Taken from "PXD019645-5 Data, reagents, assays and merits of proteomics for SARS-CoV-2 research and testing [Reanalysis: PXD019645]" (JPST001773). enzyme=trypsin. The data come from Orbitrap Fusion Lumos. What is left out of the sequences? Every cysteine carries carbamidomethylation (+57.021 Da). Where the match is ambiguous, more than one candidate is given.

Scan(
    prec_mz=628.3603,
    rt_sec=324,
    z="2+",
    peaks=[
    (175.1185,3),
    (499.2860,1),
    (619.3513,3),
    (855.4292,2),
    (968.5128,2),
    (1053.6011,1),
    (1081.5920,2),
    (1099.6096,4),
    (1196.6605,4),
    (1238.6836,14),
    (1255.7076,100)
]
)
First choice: RPSEAQSVILR
Probability correct: 0.90
Other possibilities: none found
Molecular formula: C53H94N18O17 | Calculated monoisotopic mass: 1254.7044 Da | Matched intensity: 86% | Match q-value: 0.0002 | Observed mass: 1254.706 Da | Order taken from the database: P2-V8
Labelled peaks: [(175.12, "y1"), (1099.61, "y10"), (855.43, "b8"), (968.51, "b9"), (1081.59, "b10"), (1053.60, "a10"), (619.35, "p-18(2+)"), (1255.71, "p")]